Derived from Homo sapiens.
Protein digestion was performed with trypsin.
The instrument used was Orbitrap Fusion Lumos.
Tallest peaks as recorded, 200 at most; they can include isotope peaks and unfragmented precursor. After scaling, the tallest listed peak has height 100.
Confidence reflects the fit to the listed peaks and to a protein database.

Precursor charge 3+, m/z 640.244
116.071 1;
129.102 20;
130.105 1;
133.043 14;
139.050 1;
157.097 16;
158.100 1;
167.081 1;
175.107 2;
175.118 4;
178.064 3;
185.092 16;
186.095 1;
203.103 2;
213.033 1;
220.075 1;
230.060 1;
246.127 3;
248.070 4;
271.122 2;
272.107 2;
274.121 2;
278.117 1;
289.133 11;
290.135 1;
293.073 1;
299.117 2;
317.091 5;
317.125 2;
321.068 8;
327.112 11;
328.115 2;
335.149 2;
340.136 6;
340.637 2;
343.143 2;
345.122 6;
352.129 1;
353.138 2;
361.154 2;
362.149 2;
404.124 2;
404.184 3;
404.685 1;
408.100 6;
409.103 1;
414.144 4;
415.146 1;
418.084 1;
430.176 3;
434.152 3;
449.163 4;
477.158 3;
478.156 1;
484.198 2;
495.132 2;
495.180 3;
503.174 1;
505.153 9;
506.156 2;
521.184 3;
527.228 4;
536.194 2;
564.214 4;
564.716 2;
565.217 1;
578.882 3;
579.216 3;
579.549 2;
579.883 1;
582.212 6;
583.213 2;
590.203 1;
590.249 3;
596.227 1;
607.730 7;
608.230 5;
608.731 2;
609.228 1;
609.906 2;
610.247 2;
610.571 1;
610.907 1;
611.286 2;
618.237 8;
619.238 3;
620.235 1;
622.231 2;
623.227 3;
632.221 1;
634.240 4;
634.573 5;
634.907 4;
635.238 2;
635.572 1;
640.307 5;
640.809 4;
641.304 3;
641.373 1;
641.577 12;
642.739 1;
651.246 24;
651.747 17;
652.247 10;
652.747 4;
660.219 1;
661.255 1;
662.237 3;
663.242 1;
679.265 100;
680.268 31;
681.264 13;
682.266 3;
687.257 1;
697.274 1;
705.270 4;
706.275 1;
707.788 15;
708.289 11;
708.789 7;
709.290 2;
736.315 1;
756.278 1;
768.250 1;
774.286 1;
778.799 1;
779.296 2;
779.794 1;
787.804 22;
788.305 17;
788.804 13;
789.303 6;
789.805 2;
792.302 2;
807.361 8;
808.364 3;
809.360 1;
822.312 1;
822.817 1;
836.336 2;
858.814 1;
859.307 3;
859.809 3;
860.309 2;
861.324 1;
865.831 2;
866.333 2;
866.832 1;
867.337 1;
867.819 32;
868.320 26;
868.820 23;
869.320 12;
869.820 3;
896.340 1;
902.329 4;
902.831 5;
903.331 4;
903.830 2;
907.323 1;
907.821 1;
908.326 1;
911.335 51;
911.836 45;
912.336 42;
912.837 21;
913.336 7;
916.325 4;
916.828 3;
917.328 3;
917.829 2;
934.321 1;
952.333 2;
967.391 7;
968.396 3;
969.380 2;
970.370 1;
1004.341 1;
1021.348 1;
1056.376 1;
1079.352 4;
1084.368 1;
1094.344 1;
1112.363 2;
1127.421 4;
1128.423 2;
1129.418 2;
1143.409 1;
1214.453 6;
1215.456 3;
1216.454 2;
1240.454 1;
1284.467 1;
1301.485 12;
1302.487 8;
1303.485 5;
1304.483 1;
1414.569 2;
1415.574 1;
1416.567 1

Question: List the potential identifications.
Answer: PSC(+57.02)C(+57.02)ISSC(+57.02)C(+57.02)KPSC(+57.02)C(+57.02)R (prob. 99%)

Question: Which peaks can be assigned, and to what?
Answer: 175.118 is y1 | 335.149 is y2 | 495.180 is y3 | 582.212 is y4 | 679.265 is y5 | 340.136 is y5^2+ | 807.361 is y6 | 404.184 is y6^2+ | 967.391 is y7 | 484.198 is y7^2+ | 1127.421 is y8 | 564.214 is y8^2+ | 1214.453 is y9 | 607.730 is y9^2+ | 1301.485 is y10 | 651.246 is y10^2+ | 1414.569 is y11 | 707.788 is y11^2+ | 787.804 is y12^2+ | 867.819 is y13^2+ | 578.882 is y13^3+ | 911.335 is y14^2+ | 185.092 is b2 | 345.122 is b3 | 505.153 is b4 | 618.237 is b5 | 705.270 is b6 | 792.302 is b7 | 952.333 is b8 | 1112.363 is b9 | 1240.454 is b10 | 661.255 is y5-18 | 662.237 is y5-17 | 1284.467 is y10-17 | 642.739 is y10-17^2+ | 778.799 is y12-18^2+ | 779.296 is y12-17^2+ | 858.814 is y13-18^2+ | 859.307 is y13-17^2+ | 902.329 is y14-18^2+ | 167.081 is b2-18 | 327.112 is b3-18 | 687.257 is b6-18 | 774.286 is b7-18 | 934.321 is b8-18 | 1094.344 is b9-18 | 157.097 is a2 | 317.125 is a3 | 477.158 is a4 | 1084.368 is a9 | 634.240 is precursor-18^3+ | 634.573 is precursor-17^3+ | 220.075 is internal-SC(+57.02)-28 | 230.060 is internal-SC(+57.02)-18 | 246.127 is internal-C(+57.02)I-28 | 248.070 is internal-SC(+57.02) | 274.121 is internal-C(+57.02)I | 289.133 is internal-C(+57.02)K | 293.073 is internal-C(+57.02)C(+57.02)-28 | 321.068 is internal-C(+57.02)C(+57.02) | 343.143 is internal-C(+57.02)IS-18 | 361.154 is internal-C(+57.02)IS | 408.100 is internal-SC(+57.02)C(+57.02) | 434.152 is internal-C(+57.02)C(+57.02)I | 449.163 is internal-C(+57.02)C(+57.02)K | 495.132 is internal-SSC(+57.02)C(+57.02) | 521.184 is internal-SC(+57.02)C(+57.02)I | 536.194 is internal-SC(+57.02)C(+57.02)K | 133.043 is imm C(cam) | 158.100 is a2 iso1 | 186.095 is b2 iso1 | 290.135 is internal-C(+57.02)K iso1 | 328.115 is b3-18 iso1 | 340.637 is y5^2+ iso1 | 404.685 is y6^2+ iso1 | 409.103 is internal-SC(+57.02)C(+57.02) iso1 | 506.156 is b4 iso1 | 564.716 is y8^2+ iso1 | 565.217 is y8^2+ iso2 | 579.216 is y13^3+ iso1 | 579.549 is y13^3+ iso2 | 579.883 is y13^3+ iso3 | 583.213 is y4 iso1 | 608.230 is y9^2+ iso1 | 608.731 is y9^2+ iso2 | 609.228 is y9^2+ iso3 | 619.238 is b5 iso1 | 634.907 is precursor-17^3+ iso1 | 635.238 is precursor-17^3+ iso2 | 635.572 is precursor-17^3+ iso3 | 651.747 is y10^2+ iso1 | 652.247 is y10^2+ iso2 | 652.747 is y10^2+ iso3 | 663.242 is y5-17 iso1 | 680.268 is y5 iso1 | 706.275 is b6 iso1 | 708.289 is y11^2+ iso1 | 708.789 is y11^2+ iso2 | 709.290 is y11^2+ iso3 | 779.794 is y12-17^2+ iso1 | 788.305 is y12^2+ iso1 | 788.804 is y12^2+ iso2 | 789.303 is y12^2+ iso3 | 808.364 is y6 iso1 | 809.360 is y6 iso2 | 859.809 is y13-17^2+ iso1 | 860.309 is y13-17^2+ iso2 | 868.320 is y13^2+ iso1 | 868.820 is y13^2+ iso2 | 869.320 is y13^2+ iso3 | 902.831 is y14-18^2+ iso1 | 903.331 is y14-18^2+ iso2 | 903.830 is y14-18^2+ iso3 | 911.836 is y14^2+ iso1 | 912.336 is y14^2+ iso2 | 912.837 is y14^2+ iso3 | 968.396 is y7 iso1 | 1128.423 is y8 iso1 | 1129.418 is y8 iso2 | 1215.456 is y9 iso1 | 1216.454 is y9 iso2 | 1302.487 is y10 iso1 | 1303.485 is y10 iso2 | 1304.483 is y10 iso3 | 1415.574 is y11 iso1 | 1416.567 is y11 iso2